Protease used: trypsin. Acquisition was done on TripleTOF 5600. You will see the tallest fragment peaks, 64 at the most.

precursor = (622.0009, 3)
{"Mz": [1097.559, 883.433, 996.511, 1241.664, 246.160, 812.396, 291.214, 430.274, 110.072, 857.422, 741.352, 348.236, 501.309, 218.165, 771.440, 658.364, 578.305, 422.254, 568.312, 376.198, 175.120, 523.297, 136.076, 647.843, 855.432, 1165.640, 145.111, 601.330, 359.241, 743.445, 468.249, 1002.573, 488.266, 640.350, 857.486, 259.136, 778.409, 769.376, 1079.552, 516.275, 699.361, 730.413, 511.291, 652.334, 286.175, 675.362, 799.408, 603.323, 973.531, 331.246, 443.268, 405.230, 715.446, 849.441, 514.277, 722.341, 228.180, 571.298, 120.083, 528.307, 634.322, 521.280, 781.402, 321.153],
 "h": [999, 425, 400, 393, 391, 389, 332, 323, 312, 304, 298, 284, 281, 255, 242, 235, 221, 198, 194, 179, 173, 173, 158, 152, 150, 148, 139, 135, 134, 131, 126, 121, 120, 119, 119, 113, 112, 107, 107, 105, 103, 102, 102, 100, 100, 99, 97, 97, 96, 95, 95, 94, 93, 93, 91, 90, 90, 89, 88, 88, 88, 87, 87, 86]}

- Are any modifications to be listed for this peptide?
  Yes, it has an iTRAQ 4-plex tag on the N-terminus and an iTRAQ 4-plex tag on K16.

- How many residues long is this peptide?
  Residue count: 16.

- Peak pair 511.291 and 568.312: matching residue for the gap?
  The observed gap, 57.021, agrees with the residue mass of glycine (G), 57.021.

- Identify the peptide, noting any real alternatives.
  #1 (itraq4)-LQGASGIHVGTMGYGK(itraq4), firm

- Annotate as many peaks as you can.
  291.214 y1+
348.236 y2+
511.291 y3+
568.312 y4+
699.361 y5+
857.422 y7+
443.268 b3+
601.330 b5+
658.364 b6+
771.440 b7+
1165.640 b11+
640.350 b6-H2O+
778.409 b15-H2O++
743.445 a7+
110.072 imm H
136.076 imm Y

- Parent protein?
  Ribulose bisphosphate carboxylase (DN052_15030, A0A2W1KBX3), residues 314 to 329.